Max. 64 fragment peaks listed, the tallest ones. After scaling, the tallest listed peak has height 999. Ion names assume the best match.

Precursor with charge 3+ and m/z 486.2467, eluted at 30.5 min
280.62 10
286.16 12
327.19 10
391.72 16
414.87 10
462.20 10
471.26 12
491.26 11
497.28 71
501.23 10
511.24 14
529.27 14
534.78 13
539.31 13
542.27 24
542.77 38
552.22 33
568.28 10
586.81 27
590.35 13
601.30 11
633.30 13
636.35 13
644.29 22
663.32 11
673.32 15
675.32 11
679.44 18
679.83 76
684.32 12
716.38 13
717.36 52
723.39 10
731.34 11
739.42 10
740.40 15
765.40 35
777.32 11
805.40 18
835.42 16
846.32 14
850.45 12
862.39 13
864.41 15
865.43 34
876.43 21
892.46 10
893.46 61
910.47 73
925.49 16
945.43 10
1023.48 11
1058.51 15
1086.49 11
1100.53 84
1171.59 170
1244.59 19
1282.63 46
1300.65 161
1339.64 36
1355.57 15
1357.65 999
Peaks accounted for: 497.28 y5 | 327.19 y6^2 +R | 391.72 y7^2 +E | 910.47 y8 +Q | 1171.59 y10 +AW[Trp->Kynurenin] | 1300.65 y11 +E | 1357.65 y12 +G | 1282.63 b12 | 636.35 y6-NH3 | 765.40 y7-NH3 | 893.46 y8-NH3 | 542.27 y9-NH3^2 | 1339.64 y12-H2O | 633.30 b12-NH3^2
Rank 1: VGEAW[Trp->Kynurenin]QERPGAPR
How sure: 0.85
Modified residues: oxidation to kynurenine on W5
Calculated monoisotopic mass: 1455.7219 Da
Share of listed intensity explained: 66%
Backbone bonds with an ion: 8 of 12
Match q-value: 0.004
Protein's organism: Homo sapiens
Measured neutral mass: 1455.718 Da
Residues the ladder does not order: A4-W5, P9-P12

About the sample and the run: The sample material stems from Homo sapiens. The sample: material: esophageal biopsy. Digestion: trypsin. For these measurements the instrument was timsTOF Pro 2.